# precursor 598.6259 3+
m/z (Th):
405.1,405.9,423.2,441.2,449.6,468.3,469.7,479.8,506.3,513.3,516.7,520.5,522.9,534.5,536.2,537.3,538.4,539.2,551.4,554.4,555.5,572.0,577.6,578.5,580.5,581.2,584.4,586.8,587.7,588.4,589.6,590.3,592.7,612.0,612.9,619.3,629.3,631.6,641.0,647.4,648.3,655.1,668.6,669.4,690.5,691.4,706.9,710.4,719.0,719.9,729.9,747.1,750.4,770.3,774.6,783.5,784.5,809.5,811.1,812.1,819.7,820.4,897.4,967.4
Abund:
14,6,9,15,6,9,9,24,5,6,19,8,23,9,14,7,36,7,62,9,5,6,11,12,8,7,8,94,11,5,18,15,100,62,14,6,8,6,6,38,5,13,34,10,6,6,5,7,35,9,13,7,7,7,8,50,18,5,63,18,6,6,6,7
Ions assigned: {"y4": 468.3, "y7 +FGH": 809.5, "y7(2+)": 405.1, "y8(2+) +E": 469.7, "y9(2+) +H": 538.4, "y10(2+) +F": 612.0, "y11(2+) +L": 668.6, "y12(2+) +T": 719.0, "y12(3+)": 479.8, "y13(2+) +E": 783.5, "y13(3+)": 522.9, "b4-H2O": 441.2, "b5-H2O": 554.4, "precursor-H2O(3+)": 592.7}
Assignment: EVETLFHEFGHALQH
Confidence in the match: likely
Alternative assignments: EVETIFHEFGHALQH - unlikely
Neutral mass: 1792.856 Da

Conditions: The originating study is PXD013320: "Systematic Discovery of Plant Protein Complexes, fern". Species of origin: Ceratopteris richardii. Experimental condition: run type: fraction series; material: frond extract; extract: native extract, size exclusion chromatography. Proteins were digested with trypsin. The instrument used was Orbitrap Fusion. The fragment scans are low resolution (about ±0.5 m/z).